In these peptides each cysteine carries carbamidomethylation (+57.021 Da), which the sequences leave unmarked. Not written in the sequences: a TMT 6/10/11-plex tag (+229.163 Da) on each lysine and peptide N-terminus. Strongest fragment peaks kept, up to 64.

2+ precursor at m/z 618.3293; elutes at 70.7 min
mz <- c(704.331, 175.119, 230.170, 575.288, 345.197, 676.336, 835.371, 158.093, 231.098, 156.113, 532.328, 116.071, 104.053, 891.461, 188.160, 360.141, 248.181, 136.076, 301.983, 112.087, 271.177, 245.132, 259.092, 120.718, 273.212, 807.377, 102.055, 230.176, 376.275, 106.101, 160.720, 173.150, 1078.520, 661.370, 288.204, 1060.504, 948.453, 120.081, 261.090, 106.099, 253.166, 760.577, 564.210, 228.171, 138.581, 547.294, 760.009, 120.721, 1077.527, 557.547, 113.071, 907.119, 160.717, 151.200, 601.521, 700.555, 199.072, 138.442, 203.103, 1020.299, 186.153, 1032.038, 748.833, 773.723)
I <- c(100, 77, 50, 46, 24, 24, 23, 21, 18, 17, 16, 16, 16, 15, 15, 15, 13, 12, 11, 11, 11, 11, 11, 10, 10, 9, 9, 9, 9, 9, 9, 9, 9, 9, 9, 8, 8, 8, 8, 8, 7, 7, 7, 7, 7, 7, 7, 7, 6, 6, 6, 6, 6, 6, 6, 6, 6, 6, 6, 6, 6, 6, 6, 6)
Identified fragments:
y1 +R 175.12
y2 +I 288.20
y4 +ML 532.33
y5 +E 661.37
y7 +TE 891.46
b1 +D 345.20
b3 +TE 575.29
b4 +E 704.33
b5 +M 835.37
b6 +L 948.45
y1-NH3 158.09
y2-NH3 271.18
a3 547.29
a4 676.34
a5 807.38
int TE-CO 203.10
int TE 231.10
int ML 245.13
int EE 259.09
int EM 261.09
int TEE 360.14
immonium E 102.06
immonium M 104.05
immonium R-NH3 112.09
whole tag 230.17
Peptide: DTEEMLIR
Confidence: 99%
Monoisotopic mass: 1234.6430 Da; Precursor error: +0.8 ppm; Matched intensity: 63%; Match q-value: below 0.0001; Protein: GM06687p (Lint-1, Q95S76); Position in protein: 139-146; Order taken from the database: T2-E3

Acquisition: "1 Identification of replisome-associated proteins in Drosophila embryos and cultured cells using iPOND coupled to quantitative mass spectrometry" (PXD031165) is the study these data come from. Material from Drosophila melanogaster was analysed. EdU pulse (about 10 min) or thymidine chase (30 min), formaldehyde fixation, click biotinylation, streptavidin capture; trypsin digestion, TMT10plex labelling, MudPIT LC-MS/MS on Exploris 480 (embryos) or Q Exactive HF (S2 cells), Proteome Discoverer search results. The sample: material: whole embryos; time: 3-5 h after egg laying (post-MZT); extract: iPOND streptavidin pull-down of EdU-labelled nascent chromatin; multiplexed conditions: EdU pulse and thymidine chase replicates. Proteins were subjected to digestion with trypsin. Fragmentation by HCD.